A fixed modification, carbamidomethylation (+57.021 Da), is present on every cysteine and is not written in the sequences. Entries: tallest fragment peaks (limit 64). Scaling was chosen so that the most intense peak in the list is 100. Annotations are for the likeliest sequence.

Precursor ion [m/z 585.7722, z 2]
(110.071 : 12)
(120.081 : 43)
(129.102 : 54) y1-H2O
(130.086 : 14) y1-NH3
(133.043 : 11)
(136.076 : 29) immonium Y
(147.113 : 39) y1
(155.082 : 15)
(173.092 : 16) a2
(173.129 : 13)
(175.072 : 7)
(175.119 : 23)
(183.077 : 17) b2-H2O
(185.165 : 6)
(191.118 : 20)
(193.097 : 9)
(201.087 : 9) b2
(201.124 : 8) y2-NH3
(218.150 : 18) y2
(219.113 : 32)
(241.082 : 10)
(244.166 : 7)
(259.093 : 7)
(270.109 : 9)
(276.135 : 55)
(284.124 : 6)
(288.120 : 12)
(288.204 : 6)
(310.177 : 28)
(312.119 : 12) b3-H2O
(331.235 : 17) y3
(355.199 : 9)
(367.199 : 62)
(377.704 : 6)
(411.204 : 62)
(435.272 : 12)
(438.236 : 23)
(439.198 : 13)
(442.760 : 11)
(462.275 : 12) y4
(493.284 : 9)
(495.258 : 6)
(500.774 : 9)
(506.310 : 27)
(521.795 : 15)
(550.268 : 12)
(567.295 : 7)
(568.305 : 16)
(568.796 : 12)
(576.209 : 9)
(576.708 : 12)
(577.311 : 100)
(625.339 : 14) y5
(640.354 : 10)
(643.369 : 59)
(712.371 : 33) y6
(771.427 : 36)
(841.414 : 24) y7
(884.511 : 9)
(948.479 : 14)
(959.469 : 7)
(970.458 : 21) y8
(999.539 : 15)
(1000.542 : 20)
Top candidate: EAEESYMLAK (prob. 99%)
Modifications: none | Formula: C50H79N11O19S | Calculated monoisotopic mass: 1169.5274 Da | Mass error: +2.1 ppm | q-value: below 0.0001 | Neutral mass: 1169.530 Da

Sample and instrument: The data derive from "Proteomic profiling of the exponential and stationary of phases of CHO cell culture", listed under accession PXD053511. The sample was sourced from Cricetulus griseus. Conditions of this sample: strain: CHO-K1GS (non-antibody producing); material: cell pellet; medium: CD FortiCHO with 4 mM L-glutamine; treatment: cycloheximide before harvest; dose: 100 µg/ml for 5 min; time: 96 h (exponential phase). The digesting enzyme was trypsin. Measured on Orbitrap Eclipse (HCD).